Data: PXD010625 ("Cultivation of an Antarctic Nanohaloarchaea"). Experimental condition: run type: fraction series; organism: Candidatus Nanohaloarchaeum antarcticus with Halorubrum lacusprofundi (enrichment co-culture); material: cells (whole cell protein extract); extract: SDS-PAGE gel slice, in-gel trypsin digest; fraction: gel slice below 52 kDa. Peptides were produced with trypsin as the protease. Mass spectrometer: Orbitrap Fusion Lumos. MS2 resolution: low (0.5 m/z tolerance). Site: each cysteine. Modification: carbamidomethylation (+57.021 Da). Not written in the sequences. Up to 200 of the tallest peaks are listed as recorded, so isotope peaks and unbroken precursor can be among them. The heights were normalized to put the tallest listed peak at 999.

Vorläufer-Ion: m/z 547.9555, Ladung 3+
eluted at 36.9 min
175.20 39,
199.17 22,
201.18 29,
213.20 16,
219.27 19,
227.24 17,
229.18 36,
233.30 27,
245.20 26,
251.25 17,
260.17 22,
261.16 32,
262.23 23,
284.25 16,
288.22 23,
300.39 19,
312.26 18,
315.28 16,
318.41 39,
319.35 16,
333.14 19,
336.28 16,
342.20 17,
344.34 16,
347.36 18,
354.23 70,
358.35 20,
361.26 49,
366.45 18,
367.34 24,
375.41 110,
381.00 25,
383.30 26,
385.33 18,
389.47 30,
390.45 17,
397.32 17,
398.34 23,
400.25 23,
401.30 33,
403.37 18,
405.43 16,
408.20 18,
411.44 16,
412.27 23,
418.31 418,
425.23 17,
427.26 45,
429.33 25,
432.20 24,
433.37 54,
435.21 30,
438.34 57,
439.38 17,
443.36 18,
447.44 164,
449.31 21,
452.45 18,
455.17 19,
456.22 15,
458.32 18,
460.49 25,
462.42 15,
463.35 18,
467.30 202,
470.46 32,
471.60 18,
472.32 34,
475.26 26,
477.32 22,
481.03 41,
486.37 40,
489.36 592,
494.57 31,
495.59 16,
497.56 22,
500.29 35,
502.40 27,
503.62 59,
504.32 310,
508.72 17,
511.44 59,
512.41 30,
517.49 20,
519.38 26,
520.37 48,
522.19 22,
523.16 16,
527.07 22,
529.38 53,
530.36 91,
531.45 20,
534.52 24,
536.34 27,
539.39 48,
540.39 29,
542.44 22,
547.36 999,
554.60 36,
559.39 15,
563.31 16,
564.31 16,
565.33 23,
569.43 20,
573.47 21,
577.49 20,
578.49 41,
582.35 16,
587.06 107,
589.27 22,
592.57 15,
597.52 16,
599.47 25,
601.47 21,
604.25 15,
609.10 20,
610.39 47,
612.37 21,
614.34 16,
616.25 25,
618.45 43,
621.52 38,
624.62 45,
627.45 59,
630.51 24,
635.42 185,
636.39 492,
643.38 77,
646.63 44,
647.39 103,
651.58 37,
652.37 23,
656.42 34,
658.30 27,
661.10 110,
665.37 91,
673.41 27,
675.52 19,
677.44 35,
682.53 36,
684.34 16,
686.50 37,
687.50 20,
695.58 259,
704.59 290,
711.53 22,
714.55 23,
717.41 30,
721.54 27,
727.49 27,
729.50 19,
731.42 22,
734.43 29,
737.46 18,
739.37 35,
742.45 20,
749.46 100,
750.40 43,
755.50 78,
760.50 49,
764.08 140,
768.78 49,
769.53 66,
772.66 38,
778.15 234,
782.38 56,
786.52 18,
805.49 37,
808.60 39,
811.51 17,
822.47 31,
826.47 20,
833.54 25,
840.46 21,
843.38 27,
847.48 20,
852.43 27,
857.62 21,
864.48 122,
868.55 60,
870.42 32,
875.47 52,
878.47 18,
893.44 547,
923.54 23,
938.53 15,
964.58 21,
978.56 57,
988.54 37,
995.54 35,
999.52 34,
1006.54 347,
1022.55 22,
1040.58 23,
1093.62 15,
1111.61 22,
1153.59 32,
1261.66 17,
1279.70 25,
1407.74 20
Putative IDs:
1) SEHLPTLDLFAGVSR: very high
PTMs: none | Elemental formula: C73H116N20O23 | Calculated monoisotopic mass: 1640.8522 Da | Precursor error: -4.6 ppm | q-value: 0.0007
Peak annotations:
| m/z | ion |
|---|---|
| 175.20 | y1 |
| 354.23 | b3 |
| 361.26 | y3 |
| 375.41 | y7^2 |
| 418.31 | y4 |
| 438.34 | b8-H2O^2 |
| 447.44 | b8^2 |
| 467.30 | b4 |
| 489.36 | y5 |
| 503.62 | b9^2 |
| 636.39 | y6 |
| 647.39 | b6-H2O |
| 665.37 | b6 |
| 704.59 | y13-H2O^2 |
| 749.46 | y7 |
| 750.40 | y7 iso1 |
| 760.50 | b7-H2O |
| 778.15 | y14^2 |
| 864.48 | y8 |
| 875.47 | b8-H2O |
| 893.44 | b8 |
| 1006.54 | b9 |
| 1153.59 | b10 |